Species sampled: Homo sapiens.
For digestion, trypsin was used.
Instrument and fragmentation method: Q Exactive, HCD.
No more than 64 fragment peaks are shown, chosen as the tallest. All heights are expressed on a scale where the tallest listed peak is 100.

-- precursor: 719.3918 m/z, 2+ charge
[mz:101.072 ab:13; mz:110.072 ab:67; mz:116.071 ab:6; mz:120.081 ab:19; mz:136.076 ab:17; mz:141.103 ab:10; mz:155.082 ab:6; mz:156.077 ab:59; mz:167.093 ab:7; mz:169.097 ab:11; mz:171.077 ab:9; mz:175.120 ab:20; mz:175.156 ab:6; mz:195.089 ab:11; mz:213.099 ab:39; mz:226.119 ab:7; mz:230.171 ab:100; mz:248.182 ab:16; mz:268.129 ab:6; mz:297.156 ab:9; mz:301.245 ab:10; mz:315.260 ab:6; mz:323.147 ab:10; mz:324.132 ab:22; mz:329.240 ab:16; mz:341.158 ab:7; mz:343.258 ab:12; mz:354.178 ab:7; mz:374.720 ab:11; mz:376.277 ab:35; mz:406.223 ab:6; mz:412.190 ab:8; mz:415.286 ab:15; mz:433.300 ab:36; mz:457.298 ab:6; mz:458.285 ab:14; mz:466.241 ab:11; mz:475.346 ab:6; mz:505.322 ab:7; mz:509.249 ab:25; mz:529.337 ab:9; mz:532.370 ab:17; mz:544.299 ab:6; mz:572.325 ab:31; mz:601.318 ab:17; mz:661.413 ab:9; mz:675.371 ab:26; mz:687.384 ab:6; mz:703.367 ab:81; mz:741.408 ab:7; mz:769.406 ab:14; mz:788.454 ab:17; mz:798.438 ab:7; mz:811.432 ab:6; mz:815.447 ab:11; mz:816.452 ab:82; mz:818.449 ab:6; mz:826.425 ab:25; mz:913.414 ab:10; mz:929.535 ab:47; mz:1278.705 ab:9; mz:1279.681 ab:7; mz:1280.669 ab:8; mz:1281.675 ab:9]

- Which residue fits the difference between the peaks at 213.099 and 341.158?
  A gap of 128.059 fits glutamine (Q), residue mass 128.059.

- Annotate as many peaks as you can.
  y1 = 156.077; y2 = 213.099; y3 = 341.158; y5 = 509.249; b1 = 329.240; b2 = 458.285; b3 = 572.325; b4 = 703.367; b5 = 816.452; b6 = 929.535; y2-H2O = 195.089; y3-H2O = 323.147; y3-NH3 = 324.132; b5-H2O = 798.438; a1 = 301.245; a4 = 675.371; a5 = 788.454; internal-PA-CO = 141.103; internal-PA = 169.097; internal-PAQ = 297.156; internal-PAQG = 354.178; imm. Q = 101.072; imm. H = 110.072; intact tag = 230.171

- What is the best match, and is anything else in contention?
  {"[+229.1629]-VENMIIPAQGH": "99%"}

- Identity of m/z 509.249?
  m/z 509.249: y5, the last 5 residues (PAQGH), charge 1+.

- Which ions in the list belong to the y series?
  y1, y2, y3 and y5.

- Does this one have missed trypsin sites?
  No site was missed.